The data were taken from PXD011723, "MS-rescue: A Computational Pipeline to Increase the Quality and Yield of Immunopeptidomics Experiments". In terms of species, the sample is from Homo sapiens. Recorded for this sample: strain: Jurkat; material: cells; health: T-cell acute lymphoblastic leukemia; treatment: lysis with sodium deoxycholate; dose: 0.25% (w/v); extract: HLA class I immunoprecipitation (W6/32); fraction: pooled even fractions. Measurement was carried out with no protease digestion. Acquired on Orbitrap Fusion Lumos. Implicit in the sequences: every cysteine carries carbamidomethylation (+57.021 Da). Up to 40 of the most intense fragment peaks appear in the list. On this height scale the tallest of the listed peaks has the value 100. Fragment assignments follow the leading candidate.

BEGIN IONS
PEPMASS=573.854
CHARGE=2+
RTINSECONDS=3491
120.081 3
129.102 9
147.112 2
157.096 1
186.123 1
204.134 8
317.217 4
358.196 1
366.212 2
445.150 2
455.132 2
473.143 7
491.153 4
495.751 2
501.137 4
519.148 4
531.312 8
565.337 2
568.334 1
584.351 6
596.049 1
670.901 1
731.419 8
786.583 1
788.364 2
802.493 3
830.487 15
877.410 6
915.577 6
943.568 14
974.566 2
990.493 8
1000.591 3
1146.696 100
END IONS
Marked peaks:
147.11 y1
204.13 y2
317.22 y3
584.35 b5
731.42 b6
366.21 b6++
830.49 b7
943.57 b8
1000.59 b9
129.10 y1-H2O
186.12 y2-H2O
802.49 a7
915.58 a8
565.34 p-NH3++
1146.70 p
120.08 imm F
Leading candidate: RLSNIFVIGK (0.99)
Modifications: none
Chemical formula: C53H91N15O13
Calculated mass: 1145.6921 Da
Share of listed intensity explained: 77%
Bonds covered: 5 of 9
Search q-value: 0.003
Measured neutral mass: 1145.693 Da
Residues whose order the peaks leave open: R1-I5